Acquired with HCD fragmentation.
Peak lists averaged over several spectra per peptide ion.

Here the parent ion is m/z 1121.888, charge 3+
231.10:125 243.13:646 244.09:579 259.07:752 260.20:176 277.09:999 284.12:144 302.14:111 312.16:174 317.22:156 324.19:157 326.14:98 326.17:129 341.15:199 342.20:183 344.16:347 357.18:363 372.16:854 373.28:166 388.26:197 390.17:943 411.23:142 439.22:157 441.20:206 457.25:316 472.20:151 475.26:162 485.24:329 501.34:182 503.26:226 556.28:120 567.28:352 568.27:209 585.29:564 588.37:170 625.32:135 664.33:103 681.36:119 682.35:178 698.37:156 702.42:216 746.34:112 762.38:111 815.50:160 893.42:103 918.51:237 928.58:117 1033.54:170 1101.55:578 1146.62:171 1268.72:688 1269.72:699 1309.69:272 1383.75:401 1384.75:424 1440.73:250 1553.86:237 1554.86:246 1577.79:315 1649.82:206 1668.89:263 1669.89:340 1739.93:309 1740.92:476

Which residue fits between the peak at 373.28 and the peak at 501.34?
The difference is 128.06, which corresponds to glutamine (Q), residue mass 128.06.

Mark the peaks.
y2 +IK 260.20 | y3 +L 373.28 | y4 +Q 501.34 | y8 918.51 | y9 +D 1033.54 | y10 +I 1146.62 | y11 +Y 1309.69 | y12 +M 1440.73 | y13 +H 1577.79 | y19++ 1101.55 | b2 +EI 243.13 | b3 +V 342.20 | b5 +NE 585.29 | b6 +I 698.37 | b3-H2O 324.19 | b4-NH3 439.22 | b5-H2O 567.28 | int. ATE-H2O 284.12 | int. ATE 302.14 | int. PDV 312.16 | int. NEI 357.18 | int. EYP-H2O 372.16 | int. EYP 390.17 | int. PDVE 441.20 | int. PDVELA 625.32

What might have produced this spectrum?
1) EIVNEIATEYPDVELAHMYIDNATMQLIK	0.99

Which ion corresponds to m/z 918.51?
m/z 918.51 corresponds to y8, i.e. the last 8 residues (NATMQLIK), charge 1+.